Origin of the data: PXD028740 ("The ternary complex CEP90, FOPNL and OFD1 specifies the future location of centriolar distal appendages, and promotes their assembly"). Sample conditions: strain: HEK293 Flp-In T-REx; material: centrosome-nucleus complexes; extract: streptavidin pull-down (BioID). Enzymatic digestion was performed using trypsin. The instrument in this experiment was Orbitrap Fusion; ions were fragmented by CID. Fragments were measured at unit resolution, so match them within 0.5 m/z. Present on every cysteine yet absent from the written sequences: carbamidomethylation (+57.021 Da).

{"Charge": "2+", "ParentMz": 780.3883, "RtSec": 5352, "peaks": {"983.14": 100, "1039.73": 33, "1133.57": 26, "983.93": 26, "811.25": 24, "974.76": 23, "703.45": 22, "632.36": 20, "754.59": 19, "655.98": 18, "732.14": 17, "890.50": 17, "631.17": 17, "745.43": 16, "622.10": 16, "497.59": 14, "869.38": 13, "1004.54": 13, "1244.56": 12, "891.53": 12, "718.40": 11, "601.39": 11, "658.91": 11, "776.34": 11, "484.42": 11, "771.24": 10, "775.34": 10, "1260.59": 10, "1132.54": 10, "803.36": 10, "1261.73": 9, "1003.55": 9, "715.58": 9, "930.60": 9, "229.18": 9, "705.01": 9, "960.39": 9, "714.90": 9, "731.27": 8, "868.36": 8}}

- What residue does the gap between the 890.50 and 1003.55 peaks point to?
  The gap is 113.05, which matches leucine or isoleucine (L/I), residue mass 113.08.

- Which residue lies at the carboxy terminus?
  Leucine or isoleucine (L/I)

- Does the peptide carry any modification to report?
  No.

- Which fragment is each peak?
  484.42 is y4+, 631.17 is y5+ or y11++, 718.40 is y6+, 775.34 is y7+, 890.50 is y8+, 891.53 is y8+ isotope, 1003.55 is y9+, 1132.54 is y10+, 1260.59 is y11+, 1261.73 is y11+ isotope

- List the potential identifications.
  VTVQELDGSFNHTL (0.99)

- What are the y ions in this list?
  y4, y6, y7, y8, y9, y10 and y11.